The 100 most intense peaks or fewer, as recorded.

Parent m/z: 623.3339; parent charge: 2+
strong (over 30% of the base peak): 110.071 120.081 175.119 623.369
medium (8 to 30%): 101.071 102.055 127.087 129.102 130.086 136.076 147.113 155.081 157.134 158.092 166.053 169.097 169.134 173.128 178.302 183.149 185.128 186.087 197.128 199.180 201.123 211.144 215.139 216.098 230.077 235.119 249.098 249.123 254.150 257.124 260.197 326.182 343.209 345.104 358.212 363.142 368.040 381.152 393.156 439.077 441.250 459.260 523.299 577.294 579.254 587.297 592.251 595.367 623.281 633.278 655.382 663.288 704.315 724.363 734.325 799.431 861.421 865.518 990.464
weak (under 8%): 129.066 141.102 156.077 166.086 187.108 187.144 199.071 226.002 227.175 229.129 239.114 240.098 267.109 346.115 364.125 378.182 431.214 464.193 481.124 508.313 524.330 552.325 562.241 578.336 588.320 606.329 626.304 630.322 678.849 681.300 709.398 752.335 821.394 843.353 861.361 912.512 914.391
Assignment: NEHPLFTFLK (prob. 99%)
Mods: none
Molecular formula: C60H88N14O15
Mass error: -1.7 ppm
Share of listed intensity explained: 26%
Backbone bonds with an ion: 5 of 9
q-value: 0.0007
Species: Scylla paramamosain
Matched peaks:
imm H: 110.07
imm F: 120.08
y1-H2O+: 129.10
y1+: 147.11
b3-H2O+: 363.14
y7+: 865.52
y1-NH3+: 130.09
b3+: 381.15
y2+: 260.20
int PLF: 358.21
imm E: 102.06
y5+: 655.38
int PLFT: 459.26
a2+: 216.10
y4+: 508.31
b7-H2O+: 821.39
b3-NH3+: 364.13
int PLFTF: 606.33

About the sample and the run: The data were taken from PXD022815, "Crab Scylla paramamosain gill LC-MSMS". The sample analysed here came from Scylla paramamosain. The enzyme used for digestion was trypsin. The measurements used Orbitrap Fusion Lumos as the mass spectrometer and HCD for fragmentation.